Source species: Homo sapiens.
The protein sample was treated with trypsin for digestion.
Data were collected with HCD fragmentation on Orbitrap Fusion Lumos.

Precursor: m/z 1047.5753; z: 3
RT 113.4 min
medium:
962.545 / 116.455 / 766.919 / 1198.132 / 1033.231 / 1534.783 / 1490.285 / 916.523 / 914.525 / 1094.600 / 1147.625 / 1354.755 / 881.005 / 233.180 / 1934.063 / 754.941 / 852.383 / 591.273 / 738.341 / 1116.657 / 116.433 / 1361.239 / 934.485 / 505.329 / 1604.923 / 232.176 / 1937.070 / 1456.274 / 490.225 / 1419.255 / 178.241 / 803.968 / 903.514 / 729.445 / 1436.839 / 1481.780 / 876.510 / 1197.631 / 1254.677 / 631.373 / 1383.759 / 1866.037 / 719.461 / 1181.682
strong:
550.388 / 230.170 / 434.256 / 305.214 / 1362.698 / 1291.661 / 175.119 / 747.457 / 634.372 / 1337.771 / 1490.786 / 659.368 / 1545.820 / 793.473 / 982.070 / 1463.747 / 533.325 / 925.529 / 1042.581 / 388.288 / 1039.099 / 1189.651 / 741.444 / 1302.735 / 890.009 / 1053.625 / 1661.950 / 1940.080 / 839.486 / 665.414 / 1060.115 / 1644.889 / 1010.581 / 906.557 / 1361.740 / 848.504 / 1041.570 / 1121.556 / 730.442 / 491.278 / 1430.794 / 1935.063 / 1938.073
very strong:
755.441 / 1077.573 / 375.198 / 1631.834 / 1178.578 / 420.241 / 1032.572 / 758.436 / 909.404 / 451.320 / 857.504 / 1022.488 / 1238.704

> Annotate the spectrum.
{"y1": 175.119, "cleaved tag": 305.214, "y3": 375.198, "b1": 420.241, "y4": 490.225, "a2": 505.329, "b2": 533.325, "y5": 591.273, "b3": 634.372, "a4": 719.461, "b4-H2O": 729.445, "y6": 738.341, "b4": 747.457, "b8++": 755.441, "b9++": 803.968, "b10++": 839.486, "b5": 848.504, "y7": 852.383, "b11-H2O++": 881.005, "b11++": 890.009, "y8": 909.404, "b12-H2O++": 916.523, "b12++": 925.529, "b6": 962.545, "b13++": 982.070, "b14++": 1010.581, "y9": 1022.488, "y17++": 1032.572, "precursor-H2O+++": 1041.570, "b15++": 1060.115, "b7": 1077.573, "b16++": 1116.657, "y10": 1121.556, "y11": 1178.578, "y20++": 1197.631, "y20++ isotope": 1198.132, "y12": 1291.661, "y23++": 1361.239, "y23++ isotope": 1361.740, "y13": 1362.698, "b21++": 1383.759, "y14": 1463.747, "y15": 1534.783, "y16": 1631.834}

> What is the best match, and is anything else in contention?
(+304.21)-DITLTNDK(+304.21)PATAIGVIGNFTDAER
Conf.: very high

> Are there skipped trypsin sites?
There are none.

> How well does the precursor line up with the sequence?
Since the calculated m/z is 1047.5743, the error works out to +1.0 ppm.

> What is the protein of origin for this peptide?
Kinesin-1 heavy chain (KIF5B, P33176), residues 395 to 418.

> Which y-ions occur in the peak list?
y1, y3, y4, y5, y6, y7, y8, y9, y10, y11, y12, y13, y14, y15, y16, y17, y20 and y23.